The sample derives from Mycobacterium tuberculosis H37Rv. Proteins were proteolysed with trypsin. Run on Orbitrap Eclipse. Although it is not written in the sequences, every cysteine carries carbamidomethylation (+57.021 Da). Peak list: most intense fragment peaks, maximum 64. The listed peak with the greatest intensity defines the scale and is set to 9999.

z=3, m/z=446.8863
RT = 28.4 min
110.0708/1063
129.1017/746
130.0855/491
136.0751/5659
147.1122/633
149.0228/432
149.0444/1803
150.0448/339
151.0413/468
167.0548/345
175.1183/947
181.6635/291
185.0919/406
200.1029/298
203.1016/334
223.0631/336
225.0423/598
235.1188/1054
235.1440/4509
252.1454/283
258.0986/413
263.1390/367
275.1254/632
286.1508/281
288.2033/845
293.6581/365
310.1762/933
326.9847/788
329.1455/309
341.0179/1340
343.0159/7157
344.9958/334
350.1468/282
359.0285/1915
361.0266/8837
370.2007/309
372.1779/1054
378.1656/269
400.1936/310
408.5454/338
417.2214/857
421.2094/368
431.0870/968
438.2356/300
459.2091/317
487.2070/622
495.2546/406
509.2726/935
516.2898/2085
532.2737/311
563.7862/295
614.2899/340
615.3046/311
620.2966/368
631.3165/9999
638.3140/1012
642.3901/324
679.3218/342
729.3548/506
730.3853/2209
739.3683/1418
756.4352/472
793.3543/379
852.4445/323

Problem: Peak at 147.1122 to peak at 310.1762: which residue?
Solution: With a residue mass of 163.0633, tyrosine (Y) matches the gap of 163.0640.

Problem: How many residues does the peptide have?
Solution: 11 residues.

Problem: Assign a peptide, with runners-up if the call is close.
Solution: DPHHITEAQYK
Posterior probability: 99%
Not ruled out: none

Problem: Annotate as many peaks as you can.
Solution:
147.1122  y1
310.1762  y2
438.2356  y3
509.2726  y4
638.3140  y5
739.3683  y6
852.4445  y7
495.2546  y8++
563.7862  y9++
408.5454  y10+++
350.1468  b3
487.2070  b4
129.1017  y1-H2O
130.0855  y1-NH3
421.2094  y3-NH3
185.0919  a2
459.2091  a4
329.1455  internal-EAQ
372.1779  internal-PHH
110.0708  H immonium
136.0751  Y immonium